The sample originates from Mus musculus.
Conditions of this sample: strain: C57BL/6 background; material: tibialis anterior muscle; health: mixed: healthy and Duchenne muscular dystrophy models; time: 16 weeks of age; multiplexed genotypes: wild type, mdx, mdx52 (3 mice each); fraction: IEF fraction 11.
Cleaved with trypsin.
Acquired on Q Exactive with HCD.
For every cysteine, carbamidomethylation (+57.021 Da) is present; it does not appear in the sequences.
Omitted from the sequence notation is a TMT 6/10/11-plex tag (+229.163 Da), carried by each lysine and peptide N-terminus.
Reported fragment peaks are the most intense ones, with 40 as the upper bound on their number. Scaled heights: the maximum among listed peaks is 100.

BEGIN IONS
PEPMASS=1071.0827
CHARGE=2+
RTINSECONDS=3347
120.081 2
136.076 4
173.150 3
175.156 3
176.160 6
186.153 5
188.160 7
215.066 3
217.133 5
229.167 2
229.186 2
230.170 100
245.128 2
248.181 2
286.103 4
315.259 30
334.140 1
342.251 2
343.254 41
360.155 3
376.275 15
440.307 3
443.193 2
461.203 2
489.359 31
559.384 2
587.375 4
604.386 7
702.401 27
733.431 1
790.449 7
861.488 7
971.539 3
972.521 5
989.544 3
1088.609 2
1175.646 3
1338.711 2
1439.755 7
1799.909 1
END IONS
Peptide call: LPFN(+0.98)TYSVQAGEDLK, 0.99
Elemental formula: C92[13C]8H155N19[15N]2O30
Theoretical neutral mass: 2140.1458 Da
Matched intensity: 88%
Bond coverage: 14 of 14
From protein: Titin (Ttn, A2ASS6)
Order taken from the database: none
Peak annotations: immonium F 120.081, immonium Y 136.076, internal-PF-CO 217.133, tag ion 230.170, internal-PF 245.128, a1 315.259, b1 343.254, internal-PFN(+0.98) 360.155, y1 376.275, b2 440.307, internal-PFN(+0.98)T 461.203, y2 489.359, a3 559.384, b3 587.375, y3 604.386, b4 702.401, y4 733.431, y5 790.449, y6 861.488, y7-H2O 971.539, y7-NH3 972.521, y7 989.544, y8 1088.609, y9 1175.646, y10 1338.711, y11 1439.755